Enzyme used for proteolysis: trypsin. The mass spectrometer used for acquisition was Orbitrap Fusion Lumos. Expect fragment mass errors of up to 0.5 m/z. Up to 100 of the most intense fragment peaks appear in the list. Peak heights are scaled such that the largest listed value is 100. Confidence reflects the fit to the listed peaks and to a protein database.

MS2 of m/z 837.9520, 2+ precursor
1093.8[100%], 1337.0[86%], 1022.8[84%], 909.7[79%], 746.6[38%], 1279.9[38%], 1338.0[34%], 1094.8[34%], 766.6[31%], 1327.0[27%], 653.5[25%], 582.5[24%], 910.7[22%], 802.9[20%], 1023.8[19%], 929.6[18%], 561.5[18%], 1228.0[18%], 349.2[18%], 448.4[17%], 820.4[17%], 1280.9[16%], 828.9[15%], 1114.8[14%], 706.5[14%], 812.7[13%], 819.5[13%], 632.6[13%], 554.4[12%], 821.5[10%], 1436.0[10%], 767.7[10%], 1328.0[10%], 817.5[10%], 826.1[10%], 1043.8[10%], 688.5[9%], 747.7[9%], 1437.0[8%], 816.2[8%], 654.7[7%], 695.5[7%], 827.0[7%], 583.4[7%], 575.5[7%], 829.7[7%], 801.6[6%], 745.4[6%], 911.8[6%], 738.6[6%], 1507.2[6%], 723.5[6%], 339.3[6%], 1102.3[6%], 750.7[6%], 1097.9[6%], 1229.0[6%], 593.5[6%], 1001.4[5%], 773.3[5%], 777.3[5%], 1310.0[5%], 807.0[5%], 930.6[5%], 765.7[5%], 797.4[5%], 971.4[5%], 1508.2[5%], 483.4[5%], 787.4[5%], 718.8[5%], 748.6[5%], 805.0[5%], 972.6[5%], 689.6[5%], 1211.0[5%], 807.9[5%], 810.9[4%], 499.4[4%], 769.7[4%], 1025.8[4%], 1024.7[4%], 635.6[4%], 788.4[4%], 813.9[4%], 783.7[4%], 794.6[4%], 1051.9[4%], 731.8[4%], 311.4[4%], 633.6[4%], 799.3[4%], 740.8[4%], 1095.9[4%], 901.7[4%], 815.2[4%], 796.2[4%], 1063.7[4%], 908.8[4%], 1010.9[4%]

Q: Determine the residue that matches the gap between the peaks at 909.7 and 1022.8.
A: The interval measures 113.1 and matches leucine or isoleucine (L/I), residue mass 113.1.

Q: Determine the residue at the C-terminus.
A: R = arginine.

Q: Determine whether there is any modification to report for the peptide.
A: No modification to report.

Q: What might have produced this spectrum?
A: APAVGWALYNALVSSR
Confidence: high

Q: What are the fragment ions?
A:
  311.4 a4
  448.4 y4
  554.4 a6
  561.5 y5
  582.5 b6
  583.4 b6 isotope
  632.6 y6
  633.6 y6 isotope
  635.6 b7-H2O
  653.5 b7
  654.7 b7 isotope
  738.6 a8
  746.6 y7
  747.7 y7 isotope
  766.6 b8
  767.7 b8 isotope
  802.9 y15²⁺
  901.7 a9
  909.7 y8
  910.7 y8 isotope
  929.6 b9
  930.6 b9 isotope
  1022.8 y9
  1023.8 y9 isotope
  1043.8 b10
  1093.8 y10
  1094.8 y10 isotope
  1114.8 b11
  1228.0 b12
  1229.0 b12 isotope
  1279.9 y11
  1280.9 y11 isotope
  1327.0 b13
  1328.0 b13 isotope
  1337.0 y12
  1338.0 y12 isotope
  1436.0 y13
  1437.0 y13 isotope

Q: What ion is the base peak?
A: m/z 1093.8 is labelled y10, which refers to the last 10 residues (ALYNALVSSR), charge 1+.

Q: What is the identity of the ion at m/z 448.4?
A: The ion y4 accounts for m/z 448.4: the last 4 residues (VSSR), charge 1+.